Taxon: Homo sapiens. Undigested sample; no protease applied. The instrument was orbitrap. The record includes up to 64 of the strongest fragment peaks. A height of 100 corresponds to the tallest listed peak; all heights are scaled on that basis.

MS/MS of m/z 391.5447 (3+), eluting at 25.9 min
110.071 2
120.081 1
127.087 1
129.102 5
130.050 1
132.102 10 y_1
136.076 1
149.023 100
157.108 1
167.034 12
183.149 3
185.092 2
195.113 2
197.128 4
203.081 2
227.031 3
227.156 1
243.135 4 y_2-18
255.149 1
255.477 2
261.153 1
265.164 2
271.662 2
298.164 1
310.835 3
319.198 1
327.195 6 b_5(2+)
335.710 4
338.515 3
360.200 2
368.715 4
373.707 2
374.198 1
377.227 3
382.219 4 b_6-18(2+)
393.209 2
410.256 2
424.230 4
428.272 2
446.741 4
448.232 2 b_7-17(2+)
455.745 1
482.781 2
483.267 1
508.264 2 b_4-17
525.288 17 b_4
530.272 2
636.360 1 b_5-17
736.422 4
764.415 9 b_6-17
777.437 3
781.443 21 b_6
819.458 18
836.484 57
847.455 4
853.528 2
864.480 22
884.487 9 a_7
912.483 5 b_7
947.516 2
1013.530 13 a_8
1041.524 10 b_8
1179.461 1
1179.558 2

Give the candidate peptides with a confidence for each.
RPRDKQMEL (almost certain, 99%)

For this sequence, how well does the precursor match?
The expected m/z is 391.5450, making the error -0.8 ppm.

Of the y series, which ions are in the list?
y1.

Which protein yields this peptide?
Protein HTATIP2 (HTATIP2, Q9BUP3), residues 216 to 224.

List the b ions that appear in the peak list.
b4, b5, b6, b7 and b8.